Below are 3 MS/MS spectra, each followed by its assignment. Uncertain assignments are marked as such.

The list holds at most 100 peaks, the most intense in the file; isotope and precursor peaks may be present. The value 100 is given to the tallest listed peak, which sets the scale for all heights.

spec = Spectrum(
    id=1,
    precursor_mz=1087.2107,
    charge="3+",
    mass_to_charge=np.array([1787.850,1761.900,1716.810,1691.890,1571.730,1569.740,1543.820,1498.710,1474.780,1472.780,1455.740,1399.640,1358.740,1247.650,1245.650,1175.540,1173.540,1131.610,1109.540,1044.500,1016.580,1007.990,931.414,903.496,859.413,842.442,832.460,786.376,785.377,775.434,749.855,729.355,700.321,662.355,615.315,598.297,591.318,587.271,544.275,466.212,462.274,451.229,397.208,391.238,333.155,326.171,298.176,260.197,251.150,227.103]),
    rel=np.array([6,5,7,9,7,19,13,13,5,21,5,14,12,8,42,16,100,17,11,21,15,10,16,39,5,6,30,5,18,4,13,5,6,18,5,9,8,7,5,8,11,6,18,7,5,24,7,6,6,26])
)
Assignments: no ion series assigned
Leading candidate: unknown

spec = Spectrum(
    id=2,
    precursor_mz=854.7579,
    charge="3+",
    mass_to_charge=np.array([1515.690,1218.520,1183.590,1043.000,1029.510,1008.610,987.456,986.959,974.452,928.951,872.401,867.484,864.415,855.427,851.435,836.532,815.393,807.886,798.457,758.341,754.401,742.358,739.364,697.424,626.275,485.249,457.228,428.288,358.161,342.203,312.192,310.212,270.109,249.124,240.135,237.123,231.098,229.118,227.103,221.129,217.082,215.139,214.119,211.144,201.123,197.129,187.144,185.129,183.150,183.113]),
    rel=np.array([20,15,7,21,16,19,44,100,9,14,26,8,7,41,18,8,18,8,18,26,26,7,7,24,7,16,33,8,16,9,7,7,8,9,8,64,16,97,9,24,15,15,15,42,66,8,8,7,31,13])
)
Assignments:
| m/z | ion |
|---|---|
| 237.123 | y2 |
| 229.118 | b2 |
| 342.203 | b3 |
| 457.228 | b4 |
| 754.401 | b7 |
| 867.484 | b8 |
| 742.358 | b13(2+) |
| 807.886 | b14(2+) |
| 864.415 | b15(2+) |
| 928.951 | b16(2+) |
| 1043.000 | b18(2+) |
| 201.123 | a2 |
| 214.119 | int. AAA |
| 358.161 | int. EID |
Leading candidate: VEIDPSLLEDDKEMLEDLVAAAF 0.99
Molecular formula: C113H180N24O41S; Bond coverage: 11 of 22; Residues whose order the peaks leave open: V1-E2, P5-L7, E9-E13, D17-L18, V19-A21, A22-F23

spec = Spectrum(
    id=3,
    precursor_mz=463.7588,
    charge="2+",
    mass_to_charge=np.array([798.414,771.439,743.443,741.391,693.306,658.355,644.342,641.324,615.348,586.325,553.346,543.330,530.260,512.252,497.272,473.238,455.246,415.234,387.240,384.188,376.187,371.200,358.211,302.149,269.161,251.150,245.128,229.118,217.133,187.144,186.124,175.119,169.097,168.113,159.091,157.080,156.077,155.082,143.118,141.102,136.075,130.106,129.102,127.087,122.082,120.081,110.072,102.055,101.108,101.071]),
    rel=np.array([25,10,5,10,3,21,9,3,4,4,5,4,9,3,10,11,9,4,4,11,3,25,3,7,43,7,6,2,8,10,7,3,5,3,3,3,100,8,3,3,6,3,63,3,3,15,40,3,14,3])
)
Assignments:
| m/z | ion |
|---|---|
| 156.077 | y1 |
| 269.161 | y2 |
| 384.188 | y3 |
| 497.272 | y4 |
| 644.342 | y5 |
| 741.391 | y6 |
| 371.200 | y6(2+) |
| 798.414 | y7 |
| 186.124 | b2 |
| 543.330 | b5 |
| 658.355 | b6 |
| 771.439 | b7 |
| 251.150 | y2-H2O |
| 168.113 | b2-H2O |
| 169.097 | b2-NH3 |
| 641.324 | b6-NH3 |
| 101.108 | a1 |
| 743.443 | a7 |
| 455.246 | prec-NH3(2+) |
| 127.087 | int. GP-CO |
| 155.082 | int. GP |
| 217.133 | int. PF-CO |
| 229.118 | int. ID |
| 245.128 | int. PF |
| 302.149 | int. GPF |
| 358.211 | int. PFI |
| 376.187 | int. FID |
| 415.234 | int. GPFI |
| 473.238 | int. PFID |
| 586.325 | int. PFIDL |
| 110.072 | Imm-H |
| 120.081 | Imm-F |
| 157.080 | y1 13C |
Leading candidate: KGPFIDLH 0.99
Molecular formula: C44H67N11O11; Bond coverage: 7 of 7; Residues whose order the peaks leave open: none

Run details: Digestion was done with trypsin. Instrument for these spectra: Q Exactive.